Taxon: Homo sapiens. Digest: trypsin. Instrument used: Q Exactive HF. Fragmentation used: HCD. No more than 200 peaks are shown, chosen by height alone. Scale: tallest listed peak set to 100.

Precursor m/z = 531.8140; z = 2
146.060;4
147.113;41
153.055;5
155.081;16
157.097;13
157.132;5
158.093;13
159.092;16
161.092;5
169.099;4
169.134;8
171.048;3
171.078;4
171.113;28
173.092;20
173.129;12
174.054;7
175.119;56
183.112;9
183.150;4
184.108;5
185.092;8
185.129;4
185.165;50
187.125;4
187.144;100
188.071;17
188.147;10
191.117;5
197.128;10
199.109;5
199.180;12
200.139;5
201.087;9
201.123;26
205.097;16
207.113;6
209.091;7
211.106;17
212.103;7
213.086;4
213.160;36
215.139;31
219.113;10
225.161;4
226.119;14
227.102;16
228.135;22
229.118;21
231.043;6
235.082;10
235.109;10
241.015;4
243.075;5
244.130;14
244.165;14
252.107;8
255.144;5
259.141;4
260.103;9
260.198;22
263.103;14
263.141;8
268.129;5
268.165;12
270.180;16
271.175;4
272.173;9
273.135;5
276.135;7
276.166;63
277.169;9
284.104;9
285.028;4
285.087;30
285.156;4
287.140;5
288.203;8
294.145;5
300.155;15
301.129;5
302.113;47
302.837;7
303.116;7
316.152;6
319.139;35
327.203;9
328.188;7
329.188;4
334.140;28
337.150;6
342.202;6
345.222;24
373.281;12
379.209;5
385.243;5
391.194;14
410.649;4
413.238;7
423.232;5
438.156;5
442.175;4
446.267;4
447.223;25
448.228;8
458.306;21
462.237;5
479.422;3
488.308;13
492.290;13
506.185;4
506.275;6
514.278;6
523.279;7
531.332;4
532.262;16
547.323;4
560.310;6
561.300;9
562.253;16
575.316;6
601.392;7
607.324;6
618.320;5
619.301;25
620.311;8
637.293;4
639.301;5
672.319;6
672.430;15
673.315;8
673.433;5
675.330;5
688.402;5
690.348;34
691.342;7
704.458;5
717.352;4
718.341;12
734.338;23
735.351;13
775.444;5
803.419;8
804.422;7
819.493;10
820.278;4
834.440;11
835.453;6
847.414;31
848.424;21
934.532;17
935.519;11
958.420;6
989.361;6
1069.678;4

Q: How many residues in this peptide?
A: The peptide is 9 residues long.

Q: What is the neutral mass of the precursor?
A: The calculation (m/z − 1.00728) × 2 returns 1061.613 Da.

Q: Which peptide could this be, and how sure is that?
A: KDFAIDIIK
Estimated confidence: 99%
Next best: none in contention

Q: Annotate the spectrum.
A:
m/z 147.113: y1
m/z 226.119: b2-H2O
m/z 227.102: b2-NH3
m/z 244.130: b2
m/z 260.198: y2
m/z 373.281: y3
m/z 391.194: b3
m/z 462.237: b4
m/z 488.308: y4
m/z 547.323: a5
m/z 575.316: b5
m/z 601.392: y5
m/z 672.430: y6
m/z 673.315: b6-NH3
m/z 673.433: y6 iso1
m/z 690.348: b6
m/z 803.419: b7
m/z 804.422: b7 iso1
m/z 819.493: y7
m/z 934.532: y8

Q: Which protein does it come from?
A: Inorganic pyrophosphatase (PPA1, Q15181), residues 213 to 221.

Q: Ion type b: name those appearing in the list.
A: b2, b3, b4, b5, b6 and b7.

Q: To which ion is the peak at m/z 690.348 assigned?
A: The ion b6 accounts for m/z 690.348: the first 6 residues (KDFAID), charge 1+.